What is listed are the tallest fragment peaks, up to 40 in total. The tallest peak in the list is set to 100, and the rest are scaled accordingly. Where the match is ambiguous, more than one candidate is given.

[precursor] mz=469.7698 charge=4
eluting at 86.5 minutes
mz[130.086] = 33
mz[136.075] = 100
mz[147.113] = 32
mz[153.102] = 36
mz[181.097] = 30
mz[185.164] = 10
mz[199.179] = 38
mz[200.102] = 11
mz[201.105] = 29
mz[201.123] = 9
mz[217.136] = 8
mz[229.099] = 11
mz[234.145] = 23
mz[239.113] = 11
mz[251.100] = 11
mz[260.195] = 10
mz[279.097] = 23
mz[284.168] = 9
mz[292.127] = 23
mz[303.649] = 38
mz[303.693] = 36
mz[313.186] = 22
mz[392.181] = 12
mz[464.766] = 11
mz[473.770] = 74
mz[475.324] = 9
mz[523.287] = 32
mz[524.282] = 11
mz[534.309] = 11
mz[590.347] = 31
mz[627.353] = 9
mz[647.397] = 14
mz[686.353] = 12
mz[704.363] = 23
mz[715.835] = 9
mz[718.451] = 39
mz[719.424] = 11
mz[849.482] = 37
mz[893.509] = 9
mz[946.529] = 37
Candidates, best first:
1) QALIDYLIPMKDKLSK | 99%
Modifications: none | Formula: C86H146N20O24S | Theoretical neutral mass: 1875.0540 Da | Error: -2.1 ppm | Cleavages seen: 10 of 15 | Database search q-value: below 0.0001 | Protein match: Histidine--tRNA ligase (hisS, Q8CWW2) | Measured neutral mass: 1875.050 Da
Identified fragments: y1-NH3 130.086, immonium Y 136.075, y1 147.113, b2 200.102, internal PM-CO 201.105, internal LS 201.123, internal PM 229.099, y2 234.145, internal DY-CO 251.100, internal DY 279.097, b3 313.186, internal IDY 392.181, y8-H2O++ 464.766, y8++ 473.770, y4 475.324, b5-H2O 523.287, y5 590.347, b6-H2O 686.353, b6 704.363, y6 718.451, y7 849.482, y8 946.529

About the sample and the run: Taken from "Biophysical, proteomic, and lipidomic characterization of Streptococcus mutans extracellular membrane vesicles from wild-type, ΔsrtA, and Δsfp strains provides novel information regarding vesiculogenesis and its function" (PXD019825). This sample is of Streptococcus mutans serotype C origin. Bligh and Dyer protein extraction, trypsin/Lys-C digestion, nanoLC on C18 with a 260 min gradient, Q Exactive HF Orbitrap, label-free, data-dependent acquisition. Digestion enzyme: trypsin. The spectra were recorded on Q Exactive HF.